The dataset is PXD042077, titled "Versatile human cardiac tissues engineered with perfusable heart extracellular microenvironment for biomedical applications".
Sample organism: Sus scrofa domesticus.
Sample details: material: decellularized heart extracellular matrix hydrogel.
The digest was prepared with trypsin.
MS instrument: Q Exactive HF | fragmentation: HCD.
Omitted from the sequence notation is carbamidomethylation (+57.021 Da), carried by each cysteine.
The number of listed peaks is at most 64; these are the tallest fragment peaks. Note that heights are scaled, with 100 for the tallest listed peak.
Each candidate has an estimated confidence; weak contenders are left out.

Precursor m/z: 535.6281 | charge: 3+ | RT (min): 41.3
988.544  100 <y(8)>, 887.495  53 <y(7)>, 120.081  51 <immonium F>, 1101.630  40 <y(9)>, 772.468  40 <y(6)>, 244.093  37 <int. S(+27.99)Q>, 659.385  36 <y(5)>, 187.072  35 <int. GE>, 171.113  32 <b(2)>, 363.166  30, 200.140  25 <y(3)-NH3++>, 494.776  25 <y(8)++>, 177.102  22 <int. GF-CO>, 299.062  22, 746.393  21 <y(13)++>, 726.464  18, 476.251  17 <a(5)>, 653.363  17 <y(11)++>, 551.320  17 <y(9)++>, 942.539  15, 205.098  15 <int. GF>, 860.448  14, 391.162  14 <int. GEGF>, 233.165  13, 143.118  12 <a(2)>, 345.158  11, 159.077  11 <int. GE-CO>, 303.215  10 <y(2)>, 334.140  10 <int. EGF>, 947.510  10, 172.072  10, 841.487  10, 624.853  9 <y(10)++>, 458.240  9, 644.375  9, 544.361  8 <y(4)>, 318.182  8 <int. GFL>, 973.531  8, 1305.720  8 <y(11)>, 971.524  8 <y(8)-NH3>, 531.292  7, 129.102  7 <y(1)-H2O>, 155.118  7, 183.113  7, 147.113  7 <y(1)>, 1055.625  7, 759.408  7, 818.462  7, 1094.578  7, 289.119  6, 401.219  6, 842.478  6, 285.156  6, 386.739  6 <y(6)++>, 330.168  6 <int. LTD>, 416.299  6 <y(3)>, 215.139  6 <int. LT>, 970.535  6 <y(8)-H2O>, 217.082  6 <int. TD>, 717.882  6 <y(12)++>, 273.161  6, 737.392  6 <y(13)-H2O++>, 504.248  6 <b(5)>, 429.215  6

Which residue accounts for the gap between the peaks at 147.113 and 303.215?
gap=156.102; residue=arginine (R); residue mass=156.101

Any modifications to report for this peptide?
Yes, record formylation on S10.

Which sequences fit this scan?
{"IGEGFLTDLS(+27.99)QLRK": 0.90}